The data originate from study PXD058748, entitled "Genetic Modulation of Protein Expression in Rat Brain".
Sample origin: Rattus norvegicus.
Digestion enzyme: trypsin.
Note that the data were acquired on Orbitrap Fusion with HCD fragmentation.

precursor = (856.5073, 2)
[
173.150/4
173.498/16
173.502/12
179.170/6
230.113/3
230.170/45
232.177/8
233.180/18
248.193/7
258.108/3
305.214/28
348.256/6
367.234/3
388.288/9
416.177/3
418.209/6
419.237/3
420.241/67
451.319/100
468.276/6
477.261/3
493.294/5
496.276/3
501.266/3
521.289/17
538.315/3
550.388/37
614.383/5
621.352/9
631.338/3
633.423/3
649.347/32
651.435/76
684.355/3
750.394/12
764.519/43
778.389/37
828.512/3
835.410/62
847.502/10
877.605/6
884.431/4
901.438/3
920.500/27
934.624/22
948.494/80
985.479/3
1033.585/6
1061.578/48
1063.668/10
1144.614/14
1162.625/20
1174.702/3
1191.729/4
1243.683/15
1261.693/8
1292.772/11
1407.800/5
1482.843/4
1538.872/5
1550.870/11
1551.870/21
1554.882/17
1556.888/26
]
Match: [TMTpro]-DTQEGIITVK[TMTpro]
Assignment confidence: confident, 99%
Mods: a TMTpro tag on the N-terminus and a TMTpro tag on K10 | Elemental formula: C63[13C]14H132N14[15N]4O24 | Mass error: -0.7 ppm | Explained intensity: 75% | Bond coverage: 9 of 9 | Stretches of unproven order: none
Assigned peaks:
int TQ: 230.113
int QE: 258.108
tag ion: 305.214
int TQEG: 416.177
b(1): 420.241
y(1): 451.319
a(2): 493.294
b(2): 521.289
y(2): 550.388
a(3): 621.352
b(3)-H2O: 631.338
y(3)-H2O: 633.423
b(3): 649.347
y(3): 651.435
a(4): 750.394
y(4): 764.519
b(4): 778.389
b(5): 835.410
parent-H2O++: 847.502
y(5): 877.605
a(6): 920.500
y(6): 934.624
b(6): 948.494
a(7): 1033.585
b(7): 1061.578
y(7): 1063.668
b(8)-H2O: 1144.614
b(8): 1162.625
y(8)-NH3: 1174.702
y(8): 1191.729
b(9)-H2O: 1243.683
b(9): 1261.693
y(9): 1292.772